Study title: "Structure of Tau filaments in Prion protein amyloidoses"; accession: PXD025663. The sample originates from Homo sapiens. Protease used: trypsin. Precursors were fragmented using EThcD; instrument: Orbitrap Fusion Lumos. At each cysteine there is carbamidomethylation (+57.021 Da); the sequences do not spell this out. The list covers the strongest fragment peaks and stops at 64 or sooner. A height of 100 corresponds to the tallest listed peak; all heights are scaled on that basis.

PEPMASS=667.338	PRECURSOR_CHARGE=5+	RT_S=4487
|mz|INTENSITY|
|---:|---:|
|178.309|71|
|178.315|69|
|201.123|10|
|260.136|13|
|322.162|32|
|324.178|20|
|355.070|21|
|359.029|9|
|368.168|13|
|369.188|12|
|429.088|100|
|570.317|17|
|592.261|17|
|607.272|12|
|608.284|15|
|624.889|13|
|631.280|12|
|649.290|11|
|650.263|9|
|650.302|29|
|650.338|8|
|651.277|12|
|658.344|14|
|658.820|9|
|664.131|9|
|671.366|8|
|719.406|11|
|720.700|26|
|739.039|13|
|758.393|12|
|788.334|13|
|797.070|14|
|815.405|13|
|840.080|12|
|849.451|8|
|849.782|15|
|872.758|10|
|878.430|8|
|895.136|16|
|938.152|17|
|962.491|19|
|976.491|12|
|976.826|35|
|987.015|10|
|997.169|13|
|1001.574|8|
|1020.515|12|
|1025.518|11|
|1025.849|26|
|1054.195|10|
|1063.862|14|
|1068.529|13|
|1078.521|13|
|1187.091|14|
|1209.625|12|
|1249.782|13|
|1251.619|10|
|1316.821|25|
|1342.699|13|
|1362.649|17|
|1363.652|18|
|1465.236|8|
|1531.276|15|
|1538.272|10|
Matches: {"QEAFLLNEDLGDSLDSVEALLKKHEDFEK": "90%"}
Molecular formula: C147H230N36O52 | Explained intensity: 32% | Backbone bonds with an ion: 14 of 28 | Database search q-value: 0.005 | Organism: Homo sapiens | Measured neutral mass: 3331.654 Da | Order not fixed by the main ion series: Q1-E2, A3-L6, N7-E8, G11-D12, S13-E18, A19-K22
Fragment assignments: 720.700 (y19+++) | 758.393 (y20+++) | 1538.272 (y27++) | 1025.849 (y27+++) | 260.136 (z2) | 651.277 (z5) | 788.334 (z6) | 671.366 (z11++) | 1020.515 (z27+++) | 719.406 (c6) | 962.491 (c8) | 1362.649 (c12) | 1209.625 (c22++) | 849.451 (c23+++) | 895.136 (c24+++) | 938.152 (c25+++) | 976.491 (c26+++) | 1025.518 (c27+++) | 1068.529 (c28+++) | 649.290 (y5-H2O) | 650.263 (y5-NH3) | 849.782 (c23+++ iso1) | 976.826 (c26+++ iso1) | 1363.652 (c12 iso1)